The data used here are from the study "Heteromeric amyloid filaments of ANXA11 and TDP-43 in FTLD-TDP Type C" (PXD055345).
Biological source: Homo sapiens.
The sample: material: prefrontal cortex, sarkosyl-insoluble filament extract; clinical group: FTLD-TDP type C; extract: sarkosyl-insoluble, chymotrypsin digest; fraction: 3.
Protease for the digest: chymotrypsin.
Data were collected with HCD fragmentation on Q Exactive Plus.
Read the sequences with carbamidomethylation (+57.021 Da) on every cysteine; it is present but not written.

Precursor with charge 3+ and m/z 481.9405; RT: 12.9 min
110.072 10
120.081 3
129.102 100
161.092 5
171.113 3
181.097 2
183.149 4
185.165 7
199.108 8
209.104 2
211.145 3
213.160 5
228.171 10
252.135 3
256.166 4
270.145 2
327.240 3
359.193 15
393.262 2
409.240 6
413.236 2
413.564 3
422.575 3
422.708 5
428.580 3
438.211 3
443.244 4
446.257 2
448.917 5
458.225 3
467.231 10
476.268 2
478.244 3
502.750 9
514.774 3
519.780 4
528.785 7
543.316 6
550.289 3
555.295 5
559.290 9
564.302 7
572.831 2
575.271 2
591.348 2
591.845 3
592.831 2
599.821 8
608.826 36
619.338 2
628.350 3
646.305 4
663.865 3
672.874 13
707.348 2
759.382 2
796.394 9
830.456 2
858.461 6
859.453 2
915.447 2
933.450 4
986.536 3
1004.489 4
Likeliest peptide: VKVIAHGKDHPTAA (secure, 99%)
PTMs: none; Chemical formula: C64H106N20O18; Source protein: Pyruvate carboxylase, mitochondrial (PC, P11498); Position in protein: 427-440; Protein's organism: Homo sapiens; Cleavage: one end was not made by the enzyme; Residues whose order the peaks leave open: G7-H10
Ion assignments: imm. H = 110.072 | y2 = 161.092 | int PT-CO = 171.113 | int PT-H2O = 181.097 | int VI-CO = 185.165 | int PT = 199.108 | int AH = 209.104 | b2-NH3 = 211.145 | int VI = 213.160 | b2 = 228.171 | int PTA-H2O = 252.135 | int PTA = 270.145 | b3 = 327.240 | y4 = 359.193 | int HGKD = 438.211 | y13³⁺ = 448.917 | y9-H2O²⁺ = 458.225 | y9²⁺ = 467.231 | prec-NH3³⁺ = 476.268 | y5-H2O = 478.244 | y10²⁺ = 502.750 | b10²⁺ = 543.316 | y11-H2O²⁺ = 550.289 | y11²⁺ = 559.290 | b11²⁺ = 591.845 | y12-H2O²⁺ = 599.821 | y12²⁺ = 608.826 | y13-H2O²⁺ = 663.865 | y13²⁺ = 672.874 | y8 = 796.394 | y9-H2O = 915.447 | y9 = 933.450 | y10 = 1004.489